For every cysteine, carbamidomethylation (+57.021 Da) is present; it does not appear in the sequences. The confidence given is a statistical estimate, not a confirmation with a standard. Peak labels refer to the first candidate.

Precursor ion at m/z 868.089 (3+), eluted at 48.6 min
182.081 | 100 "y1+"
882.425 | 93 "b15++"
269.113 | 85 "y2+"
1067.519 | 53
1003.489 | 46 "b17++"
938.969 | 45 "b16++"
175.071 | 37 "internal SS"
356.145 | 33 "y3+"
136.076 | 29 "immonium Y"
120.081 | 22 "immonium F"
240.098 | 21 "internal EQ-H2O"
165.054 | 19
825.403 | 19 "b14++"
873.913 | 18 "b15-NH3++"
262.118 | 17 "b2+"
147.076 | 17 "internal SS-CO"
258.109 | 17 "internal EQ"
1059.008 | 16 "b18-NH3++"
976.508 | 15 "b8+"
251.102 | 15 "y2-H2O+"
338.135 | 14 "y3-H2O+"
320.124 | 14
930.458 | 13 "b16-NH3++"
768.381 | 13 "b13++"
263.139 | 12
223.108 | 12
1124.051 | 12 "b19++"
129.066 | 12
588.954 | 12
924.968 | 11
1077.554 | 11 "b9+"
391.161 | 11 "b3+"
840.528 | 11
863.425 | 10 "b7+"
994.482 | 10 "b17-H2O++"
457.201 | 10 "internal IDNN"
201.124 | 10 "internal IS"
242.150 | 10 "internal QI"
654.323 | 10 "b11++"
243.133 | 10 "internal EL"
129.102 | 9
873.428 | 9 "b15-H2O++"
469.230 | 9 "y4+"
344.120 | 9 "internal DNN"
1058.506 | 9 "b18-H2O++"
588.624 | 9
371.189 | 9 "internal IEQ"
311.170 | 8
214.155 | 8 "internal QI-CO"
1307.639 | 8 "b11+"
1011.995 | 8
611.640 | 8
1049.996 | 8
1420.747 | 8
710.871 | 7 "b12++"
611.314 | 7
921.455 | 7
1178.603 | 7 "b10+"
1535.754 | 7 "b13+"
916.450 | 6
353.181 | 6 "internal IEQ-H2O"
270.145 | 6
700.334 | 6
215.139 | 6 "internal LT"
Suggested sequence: FNEKSKELTTEIDNNIEQISSY
Estimated confidence: very high
Also possible: none found
Mods: none
Formula: C112H176N28O43
Calculated monoisotopic mass: 2601.2446 Da
Cleavages seen: 17 of 21
Residues whose order the peaks leave open: F1-N2, K4-E7

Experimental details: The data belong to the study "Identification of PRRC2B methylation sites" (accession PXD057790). Taxonomy: Homo sapiens. The sample: strain: HEK 293T; extract: chymotrypsin digest. Protein digestion was performed with chymotrypsin. Recorded with HCD fragmentation (instrument: Q Exactive).